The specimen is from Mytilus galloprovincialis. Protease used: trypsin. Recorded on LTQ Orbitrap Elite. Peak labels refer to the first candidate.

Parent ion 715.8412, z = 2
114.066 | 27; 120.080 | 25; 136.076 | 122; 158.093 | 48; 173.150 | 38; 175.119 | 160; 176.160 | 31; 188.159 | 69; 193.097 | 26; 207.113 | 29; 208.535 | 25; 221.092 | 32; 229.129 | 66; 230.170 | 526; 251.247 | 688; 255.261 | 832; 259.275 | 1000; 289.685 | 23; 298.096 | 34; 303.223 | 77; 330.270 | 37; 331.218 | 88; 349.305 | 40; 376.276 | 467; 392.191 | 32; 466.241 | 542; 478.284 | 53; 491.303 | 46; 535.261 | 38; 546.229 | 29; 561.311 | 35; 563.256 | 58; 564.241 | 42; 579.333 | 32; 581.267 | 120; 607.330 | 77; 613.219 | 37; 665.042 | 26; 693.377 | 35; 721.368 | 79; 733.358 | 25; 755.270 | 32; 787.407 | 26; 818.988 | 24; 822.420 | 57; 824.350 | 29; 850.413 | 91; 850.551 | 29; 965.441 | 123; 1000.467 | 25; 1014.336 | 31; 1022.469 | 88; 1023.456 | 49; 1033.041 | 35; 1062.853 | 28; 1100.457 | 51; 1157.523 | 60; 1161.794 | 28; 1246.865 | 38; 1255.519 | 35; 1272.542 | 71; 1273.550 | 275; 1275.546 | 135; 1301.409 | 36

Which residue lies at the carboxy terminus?
Arginine, symbol R.

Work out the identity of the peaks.
y1+ +R (175.119), y4+ +GYA (466.241), y5+ +N(+0.98) (581.267), y7+ +NE (824.350), y9+ +FE (1100.457), b1+ +(+229.16)-T (331.218), b2+ +F (478.284), b3+ +E (607.330), b4+ +N (721.368), b5+ +E (850.413), b6+ +N(+0.98) (965.441), b7+ +G (1022.469), y1-NH3+ (158.093), y2-NH3+ (229.129), y3-NH3+ (392.191), y5-NH3+ (564.241), a1+ (303.223), a3+ (579.333), a4+ (693.377), a5+ (822.420), F immonium (120.080), Y immonium (136.076), tag ion (230.170)

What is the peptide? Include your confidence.
(+229.16)-TFENEN(+0.98)GYAR
P(correct): 99%

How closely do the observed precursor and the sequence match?
Compared with the calculated m/z (715.8411), the error amounts to +0.1 ppm.

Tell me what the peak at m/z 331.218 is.
The annotation at m/z 331.218 is b1+, which stands for the first residue (T), charge 1+.

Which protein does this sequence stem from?
Fibrinogen C-terminal domain-containing protein (MGAL_10B005797, A0A8B6E316), residues 125 to 134; it is shared, with other genes numbering 4.

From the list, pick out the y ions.
y1, y4, y5, y7 and y9.